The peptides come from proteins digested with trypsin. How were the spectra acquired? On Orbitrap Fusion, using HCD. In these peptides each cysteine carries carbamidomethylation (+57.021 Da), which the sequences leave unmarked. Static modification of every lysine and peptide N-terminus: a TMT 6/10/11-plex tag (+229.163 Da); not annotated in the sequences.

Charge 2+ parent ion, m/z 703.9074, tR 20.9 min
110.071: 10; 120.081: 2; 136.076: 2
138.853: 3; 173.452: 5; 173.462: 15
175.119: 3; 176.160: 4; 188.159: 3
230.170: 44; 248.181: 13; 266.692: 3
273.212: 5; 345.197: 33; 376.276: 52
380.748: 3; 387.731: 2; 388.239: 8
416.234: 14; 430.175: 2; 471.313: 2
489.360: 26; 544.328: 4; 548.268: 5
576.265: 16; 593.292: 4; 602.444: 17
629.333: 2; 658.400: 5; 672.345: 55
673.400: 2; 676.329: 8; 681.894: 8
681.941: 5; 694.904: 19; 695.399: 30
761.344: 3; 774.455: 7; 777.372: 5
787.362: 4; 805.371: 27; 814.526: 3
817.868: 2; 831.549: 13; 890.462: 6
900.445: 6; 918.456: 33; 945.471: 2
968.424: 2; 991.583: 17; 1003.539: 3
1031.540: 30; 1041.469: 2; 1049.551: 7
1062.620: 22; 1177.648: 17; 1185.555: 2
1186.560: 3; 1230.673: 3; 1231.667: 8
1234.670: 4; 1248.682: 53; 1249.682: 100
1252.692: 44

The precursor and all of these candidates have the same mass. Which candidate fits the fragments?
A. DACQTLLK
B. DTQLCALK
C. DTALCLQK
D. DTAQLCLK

A, namely DACQTLLK. Looking at matched b and y ions, we get 12 for A, 6 for B, 4 for C and 6 for D.

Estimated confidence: 0.99
Peaks accounted for: 376.28 (y1 +K), 489.36 (y2 +L), 602.44 (y3 +L), 831.55 (y5 +QT), 991.58 (y6 +C), 1062.62 (y7 +A), 345.20 (b1 +D), 416.23 (b2 +A), 576.27 (b3 +C), 805.37 (b5 +QT), 918.46 (b6 +L), 1031.54 (b7 +L), 814.53 (y5-17), 787.36 (b5-18), 900.45 (b6-18), 388.24 (a2), 548.27 (a3), 777.37 (a5), 890.46 (a6), 1003.54 (a7), 694.90 (p-18^2), 695.40 (p-17^2), 230.17 (intact tag)